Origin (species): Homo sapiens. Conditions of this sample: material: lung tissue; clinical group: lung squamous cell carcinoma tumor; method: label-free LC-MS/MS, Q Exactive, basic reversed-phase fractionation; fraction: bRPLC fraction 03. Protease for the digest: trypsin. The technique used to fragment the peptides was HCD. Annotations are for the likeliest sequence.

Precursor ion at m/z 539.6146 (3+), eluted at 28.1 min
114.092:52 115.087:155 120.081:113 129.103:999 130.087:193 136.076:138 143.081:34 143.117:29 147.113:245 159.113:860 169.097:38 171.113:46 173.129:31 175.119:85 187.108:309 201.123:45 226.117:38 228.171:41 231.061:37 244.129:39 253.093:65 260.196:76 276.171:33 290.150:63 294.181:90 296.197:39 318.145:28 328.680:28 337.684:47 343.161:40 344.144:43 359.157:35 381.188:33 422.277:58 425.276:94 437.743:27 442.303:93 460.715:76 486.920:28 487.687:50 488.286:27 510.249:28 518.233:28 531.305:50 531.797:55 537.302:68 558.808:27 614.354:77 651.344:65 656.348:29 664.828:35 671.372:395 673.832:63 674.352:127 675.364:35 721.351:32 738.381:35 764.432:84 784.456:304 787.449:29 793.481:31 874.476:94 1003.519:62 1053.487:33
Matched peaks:
115.09	a1
120.08	imm(F)
129.10	y1-H2O
130.09	y1-NH3
143.08	b1
147.11	y1
276.17	y2-H2O
294.18	y2
328.68	y5-H2O²⁺
337.68	y5²⁺
344.14	int DDI
359.16	int KDD
381.19	int HDK
422.28	y3
437.74	y7²⁺
537.30	y4
558.81	y9²⁺
656.35	y5-H2O
664.83	y11-H2O²⁺
673.83	y11²⁺
787.45	y6
874.48	y7
1003.52	y8
Match: [+43.0058]-VKDDIESLHDKFK (0.99)
Precursor mass error: +0.9 ppm
Bonds covered: 11 of 12
Source protein: Cytoplasmic dynein 1 heavy chain 1 (DYNC1H1, Q14204)
Taxon: Homo sapiens
Precursor neutral mass: 1615.822 Da
Residues whose order the peaks leave open: none